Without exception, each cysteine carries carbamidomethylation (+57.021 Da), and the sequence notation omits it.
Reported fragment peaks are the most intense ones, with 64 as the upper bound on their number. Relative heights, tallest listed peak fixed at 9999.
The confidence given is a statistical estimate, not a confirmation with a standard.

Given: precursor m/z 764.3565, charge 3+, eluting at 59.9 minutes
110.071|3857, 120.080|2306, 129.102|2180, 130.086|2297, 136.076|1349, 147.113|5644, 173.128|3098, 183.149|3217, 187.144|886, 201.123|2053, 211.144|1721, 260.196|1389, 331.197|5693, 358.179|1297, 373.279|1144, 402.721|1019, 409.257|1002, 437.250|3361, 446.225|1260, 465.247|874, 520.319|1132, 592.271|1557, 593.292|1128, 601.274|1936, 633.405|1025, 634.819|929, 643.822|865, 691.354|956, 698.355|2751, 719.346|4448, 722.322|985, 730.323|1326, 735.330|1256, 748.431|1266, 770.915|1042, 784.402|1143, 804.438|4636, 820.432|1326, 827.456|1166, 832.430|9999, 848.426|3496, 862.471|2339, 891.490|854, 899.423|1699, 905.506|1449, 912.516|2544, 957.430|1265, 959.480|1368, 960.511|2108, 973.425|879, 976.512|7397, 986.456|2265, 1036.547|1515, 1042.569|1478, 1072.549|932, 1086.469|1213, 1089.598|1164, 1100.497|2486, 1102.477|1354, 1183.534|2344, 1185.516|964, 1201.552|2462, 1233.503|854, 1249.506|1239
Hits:
  YREVNGLPIM(diox)ESNYFDPSK (0.90)
Calculated monoisotopic mass: 2290.0576 Da
Precursor mass error: -4.3 ppm
Explained intensity: 39%
Cleavages seen: 11 of 18
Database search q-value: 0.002
From protein: NADH dehydrogenase [ubiquinone] 1 beta subcomplex subunit 11, mitochondrial (Ndufb11, O09111)
Position in protein: 126-144
Organism: Mus musculus
Observed mass: 2290.048 Da
Order taken from the database: Y1-R2, E3-G6, S12-Y14, P17-S18
What each peak is: y1 +K = 147.113; y3 +PS = 331.197; y4 +D = 446.225; y5 +F = 593.292; y8 +SNY = 957.430; y9 +E = 1086.469; y10 +M(diox) = 1249.506; y12 2+ +PI = 730.323; y17 2+ = 986.456; b6 = 719.346; b7 +L = 832.430; b8 2+ +P = 465.247; b9 +I = 1042.569; y1-H2O = 129.102; y1-NH3 = 130.086; a6 = 691.354; a7 = 804.438; imm F = 120.080; imm Y = 136.076

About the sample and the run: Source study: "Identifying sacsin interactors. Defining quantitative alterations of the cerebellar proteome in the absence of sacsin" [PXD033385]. The study covers Homo sapiens and Mus musculus. Experimental condition: strain: C57BL/6; material: cerebellum; genotype: wild type; extract: whole tissue lysate (8 M urea); method: Orbitrap Exploris 480. Protein cleavage by trypsin. Fragmentation type: HCD.